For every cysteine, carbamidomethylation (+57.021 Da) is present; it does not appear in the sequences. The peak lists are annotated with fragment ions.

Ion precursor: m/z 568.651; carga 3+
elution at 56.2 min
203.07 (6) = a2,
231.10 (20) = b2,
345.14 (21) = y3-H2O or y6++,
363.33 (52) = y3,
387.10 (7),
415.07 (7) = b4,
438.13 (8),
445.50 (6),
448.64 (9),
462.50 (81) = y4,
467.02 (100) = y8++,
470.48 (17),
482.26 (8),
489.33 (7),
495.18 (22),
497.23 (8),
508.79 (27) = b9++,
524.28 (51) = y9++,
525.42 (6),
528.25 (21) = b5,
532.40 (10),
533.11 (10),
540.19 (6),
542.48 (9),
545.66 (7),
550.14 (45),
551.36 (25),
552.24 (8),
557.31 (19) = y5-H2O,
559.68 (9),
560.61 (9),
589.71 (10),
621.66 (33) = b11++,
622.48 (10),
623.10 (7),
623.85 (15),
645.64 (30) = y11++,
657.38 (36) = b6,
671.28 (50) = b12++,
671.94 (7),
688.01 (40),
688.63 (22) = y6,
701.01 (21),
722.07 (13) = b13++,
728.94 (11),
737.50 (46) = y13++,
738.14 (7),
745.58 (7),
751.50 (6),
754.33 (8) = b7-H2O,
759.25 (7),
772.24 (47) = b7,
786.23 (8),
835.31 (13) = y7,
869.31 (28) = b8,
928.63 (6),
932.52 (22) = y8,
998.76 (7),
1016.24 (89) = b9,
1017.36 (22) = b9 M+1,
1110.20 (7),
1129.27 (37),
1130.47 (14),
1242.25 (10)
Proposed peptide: MVAILEDPFILVTDK
Chance of being right: 99%
Calculated monoisotopic mass: 1702.9215 Da
Matched intensity: 65%
Bonds covered: 10 of 14
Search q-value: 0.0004
Organism: Anaerotignum neopropionicum
Residues the ladder does not order: M1-V2, A3-I4, D14-K15

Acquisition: Species listed for the study: Acetobacterium wieringae and Anaerotignum neopropionicum DSM 3847. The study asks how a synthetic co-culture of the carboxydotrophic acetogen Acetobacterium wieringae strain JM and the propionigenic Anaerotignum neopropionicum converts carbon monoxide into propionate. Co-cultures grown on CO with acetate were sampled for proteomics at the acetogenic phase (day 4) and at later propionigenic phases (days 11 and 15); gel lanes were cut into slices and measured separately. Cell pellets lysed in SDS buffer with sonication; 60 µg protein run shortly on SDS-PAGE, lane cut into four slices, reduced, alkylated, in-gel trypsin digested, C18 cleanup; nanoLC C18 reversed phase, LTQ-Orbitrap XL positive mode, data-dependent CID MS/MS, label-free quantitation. The digestion used trypsin. Peptides were fragmented with CID. Fragment tolerance: 0.5 m/z.